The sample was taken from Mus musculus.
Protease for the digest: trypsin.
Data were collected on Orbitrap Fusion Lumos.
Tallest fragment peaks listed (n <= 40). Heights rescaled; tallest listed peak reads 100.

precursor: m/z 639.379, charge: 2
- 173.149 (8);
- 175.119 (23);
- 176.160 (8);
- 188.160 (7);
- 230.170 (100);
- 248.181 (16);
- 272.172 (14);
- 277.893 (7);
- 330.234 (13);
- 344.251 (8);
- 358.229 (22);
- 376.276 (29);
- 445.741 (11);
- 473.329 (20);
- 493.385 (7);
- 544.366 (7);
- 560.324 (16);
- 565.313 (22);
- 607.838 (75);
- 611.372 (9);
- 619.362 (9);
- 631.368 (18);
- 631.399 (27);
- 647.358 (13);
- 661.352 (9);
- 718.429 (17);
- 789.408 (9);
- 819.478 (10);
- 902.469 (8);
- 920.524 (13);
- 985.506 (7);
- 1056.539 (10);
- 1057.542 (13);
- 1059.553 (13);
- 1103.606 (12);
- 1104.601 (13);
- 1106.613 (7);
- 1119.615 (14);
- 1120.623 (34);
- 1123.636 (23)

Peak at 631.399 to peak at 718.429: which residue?
Spacing 87.030 -> serine (S), residue mass 87.032.

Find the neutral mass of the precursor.
Computed: 1276.743 Da. Method: (m/z − 1.00728) × 2.

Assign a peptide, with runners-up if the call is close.
- [TMT6plex]-QTTSPASK[TMT6plex]	99%

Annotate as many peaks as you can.
tag ion (230.170), y(1) (376.276), y(4) (631.399), b(1) (358.229), y(5) (718.429), b(3) (560.324), y(7) (920.524), a(1) (330.234), b(4) (647.358), y(6) (819.478), a(4) (619.362)

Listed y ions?
y1, y4, y5, y6 and y7.